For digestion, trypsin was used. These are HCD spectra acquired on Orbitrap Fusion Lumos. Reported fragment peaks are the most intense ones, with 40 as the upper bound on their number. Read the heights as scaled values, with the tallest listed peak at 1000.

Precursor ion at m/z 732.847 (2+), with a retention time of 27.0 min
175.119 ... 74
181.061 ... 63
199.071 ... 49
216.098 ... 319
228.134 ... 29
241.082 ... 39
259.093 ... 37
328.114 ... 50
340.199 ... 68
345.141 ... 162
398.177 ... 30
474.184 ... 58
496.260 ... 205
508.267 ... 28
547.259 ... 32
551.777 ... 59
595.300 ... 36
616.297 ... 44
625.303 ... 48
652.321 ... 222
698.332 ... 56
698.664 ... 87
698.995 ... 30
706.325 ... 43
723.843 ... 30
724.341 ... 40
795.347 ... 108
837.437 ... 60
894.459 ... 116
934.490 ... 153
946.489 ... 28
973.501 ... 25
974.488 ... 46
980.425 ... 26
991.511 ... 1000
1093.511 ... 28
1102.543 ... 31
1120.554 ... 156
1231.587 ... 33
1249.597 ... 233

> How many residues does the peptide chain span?
Residue count: 12.

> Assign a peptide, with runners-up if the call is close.
SQEEPGK[+57.0215]GSFWR
Certainty: strong, 90%

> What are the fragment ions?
{"175.12": "y1", "508.27": "y3", "595.30": "y4", "652.32": "y5", "837.44": "y6", "894.46": "y7", "991.51": "y8", "496.26": "y8^2", "1120.55": "y9", "1249.60": "y10", "625.30": "y10^2", "216.10": "b2", "345.14": "b3", "474.18": "b4", "973.50": "y8-H2O", "974.49": "y8-NH3", "1102.54": "y9-H2O", "551.78": "y9-H2O^2", "1231.59": "y10-H2O", "616.30": "y10-H2O^2", "199.07": "b2-NH3", "328.11": "b3-NH3", "723.84": "prec-H2O^2", "724.34": "prec-NH3^2", "241.08": "internal-EE-H2O", "259.09": "internal-EE", "340.20": "internal-PGK[+57.0215]"}

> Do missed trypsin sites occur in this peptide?
Zero.

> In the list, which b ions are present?
b2, b3 and b4.

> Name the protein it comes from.
Forkhead box protein K1 (FOXK1, P85037), residues 369 to 380 (other genes whose proteins hold it: 1).